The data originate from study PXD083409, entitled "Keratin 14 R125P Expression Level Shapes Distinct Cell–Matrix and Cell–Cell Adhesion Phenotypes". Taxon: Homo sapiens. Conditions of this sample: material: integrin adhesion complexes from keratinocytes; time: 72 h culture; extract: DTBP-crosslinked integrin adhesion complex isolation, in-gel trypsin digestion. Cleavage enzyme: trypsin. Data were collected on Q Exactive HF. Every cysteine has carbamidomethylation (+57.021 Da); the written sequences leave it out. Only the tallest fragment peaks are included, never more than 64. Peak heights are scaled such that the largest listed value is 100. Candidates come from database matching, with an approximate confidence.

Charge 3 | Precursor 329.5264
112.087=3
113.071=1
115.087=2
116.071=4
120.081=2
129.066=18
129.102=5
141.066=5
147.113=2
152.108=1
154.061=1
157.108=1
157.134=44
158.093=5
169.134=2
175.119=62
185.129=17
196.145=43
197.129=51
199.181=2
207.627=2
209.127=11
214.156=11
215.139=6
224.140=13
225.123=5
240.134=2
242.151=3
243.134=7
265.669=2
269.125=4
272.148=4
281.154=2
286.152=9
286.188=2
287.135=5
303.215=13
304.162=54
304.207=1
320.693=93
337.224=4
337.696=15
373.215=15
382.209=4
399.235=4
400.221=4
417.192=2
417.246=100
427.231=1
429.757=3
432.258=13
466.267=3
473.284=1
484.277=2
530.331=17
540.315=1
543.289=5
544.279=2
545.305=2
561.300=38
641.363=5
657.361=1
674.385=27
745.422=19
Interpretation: GALALEEKR 0.99
PTMs: none | Elemental formula: C42H75N13O14 | Calculated mass: 985.5556 Da | Precursor mass error: +1.7 ppm | Backbone bonds with an ion: 7 of 8 | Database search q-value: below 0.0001 | Protein match: Myosin-9 (MYH9, P35579) | Residues: 1717-1725 | Species: Homo sapiens | Precursor neutral mass: 985.557 Da
Peak labels: y1 = 175.119, y2 = 303.215, y3 = 432.258, y4 = 561.300, y4^2 = 281.154, y5 = 674.385, y5^2 = 337.696, y6 = 745.422, y6^2 = 373.215, y7^2 = 429.757, b2 = 129.066, b3 = 242.151, y1-18 = 157.108, y1-17 = 158.093, y2-17 = 286.188, y3-18^2 = 207.627, y4-18 = 543.289, y4-17 = 544.279, y4-18^2 = 272.148, y5-17 = 657.361, b3-18 = 224.140, a3 = 214.156, imm R-17 = 112.087